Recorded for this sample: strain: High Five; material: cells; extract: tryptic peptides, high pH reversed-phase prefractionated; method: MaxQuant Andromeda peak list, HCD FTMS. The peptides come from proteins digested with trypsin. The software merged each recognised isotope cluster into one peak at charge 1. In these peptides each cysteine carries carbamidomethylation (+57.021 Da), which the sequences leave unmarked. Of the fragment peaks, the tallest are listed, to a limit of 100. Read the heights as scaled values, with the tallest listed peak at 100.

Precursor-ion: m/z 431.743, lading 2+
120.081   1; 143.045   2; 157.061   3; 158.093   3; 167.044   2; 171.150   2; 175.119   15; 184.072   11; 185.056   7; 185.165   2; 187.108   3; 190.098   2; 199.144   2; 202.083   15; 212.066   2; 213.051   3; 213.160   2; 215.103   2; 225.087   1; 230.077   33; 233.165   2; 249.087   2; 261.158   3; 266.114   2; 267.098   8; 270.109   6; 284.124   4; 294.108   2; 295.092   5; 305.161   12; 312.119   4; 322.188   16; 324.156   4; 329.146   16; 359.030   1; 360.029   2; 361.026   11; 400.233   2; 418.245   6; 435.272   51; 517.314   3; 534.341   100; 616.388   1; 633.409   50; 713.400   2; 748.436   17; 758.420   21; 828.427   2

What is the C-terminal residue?
R, that is, arginine.

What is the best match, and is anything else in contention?
NDVVLFR 85%

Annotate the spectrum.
{"175.119": "y(1)", "322.188": "y(2)", "435.272": "y(3)", "534.341": "y(4)", "633.409": "y(5)", "748.436": "y(6)", "230.077": "b(2)", "329.146": "b(3)", "158.093": "y(1)-17", "305.161": "y(2)-17", "418.245": "y(3)-17", "517.314": "y(4)-17", "616.388": "y(5)-17", "212.066": "b(2)-18", "213.051": "b(2)-17", "312.119": "b(3)-17", "202.083": "a(2)", "171.150": "int VV-28", "185.165": "int VL-28", "187.108": "int DV-28", "199.144": "int VV", "213.160": "int VL", "215.103": "int DV", "120.081": "imm F"}

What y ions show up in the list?
y1, y2, y3, y4, y5 and y6.

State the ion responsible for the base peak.
m/z: 534.341 | Ion: y(4) | Description: the last 4 residues (VLFR), charge 1+